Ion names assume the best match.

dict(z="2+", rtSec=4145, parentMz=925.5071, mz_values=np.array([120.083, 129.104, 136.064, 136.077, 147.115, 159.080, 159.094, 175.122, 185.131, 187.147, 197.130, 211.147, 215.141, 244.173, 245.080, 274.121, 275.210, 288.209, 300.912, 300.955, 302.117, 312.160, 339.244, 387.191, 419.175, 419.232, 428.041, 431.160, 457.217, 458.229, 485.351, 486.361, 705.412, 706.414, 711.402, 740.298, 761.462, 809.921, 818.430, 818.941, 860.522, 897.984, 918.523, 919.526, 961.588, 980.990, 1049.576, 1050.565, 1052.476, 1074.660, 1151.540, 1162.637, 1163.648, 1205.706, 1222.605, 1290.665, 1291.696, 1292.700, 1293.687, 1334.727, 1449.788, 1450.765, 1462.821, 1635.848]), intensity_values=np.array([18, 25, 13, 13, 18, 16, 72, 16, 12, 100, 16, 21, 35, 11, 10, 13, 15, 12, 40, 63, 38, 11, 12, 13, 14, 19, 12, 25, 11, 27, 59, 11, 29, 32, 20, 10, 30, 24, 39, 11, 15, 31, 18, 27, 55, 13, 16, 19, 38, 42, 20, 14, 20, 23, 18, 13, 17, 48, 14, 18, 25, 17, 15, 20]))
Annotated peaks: imm(F) 120.083 | y(1)-H2O 129.104 | y(1) 147.115 | imm(W) 159.094 | a(2) 187.147 | b(2)-H2O 197.130 | PL internal 211.147 | b(2) 215.141 | DE internal 245.080 | WD-CO internal 274.121 | y(2) 275.210 | WD internal 302.117 | PLK internal 339.244 | WDE internal 431.160 | y(4) 485.351 | y(6) 761.462 | y(13)-NH3(2+) 809.921 | y(13)(2+) 818.430 | y(7) 860.522 | y(8) 961.588 | y(9) 1074.660 | y(10) 1205.706 | y(11) 1334.727 | y(12) 1449.788 | y(13) 1635.848
Putative peptide: TIWDEMLTVFEPLKK
Match confidence: 99%
Competing matches: nothing close
Modifications: none
Chemical formula: C87H136N18O24S
Backbone bonds with an ion: 11 of 14
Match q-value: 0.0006
Source protein: ABC transporter ATP-binding protein (CNY62_02695, A0A1D2L7Y9)
Residues: 82-96
Protein's organism: Brochothrix thermosphacta
Precursor neutral mass: 1849.000 Da

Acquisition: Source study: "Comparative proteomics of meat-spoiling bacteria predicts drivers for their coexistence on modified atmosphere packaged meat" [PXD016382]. Recorded for this sample: material: bacterial cells; medium: meat simulation medium; time: exponential growth phase. The digesting enzyme was trypsin. Fragmentation by HCD; spectra measured on Q Exactive HF-X.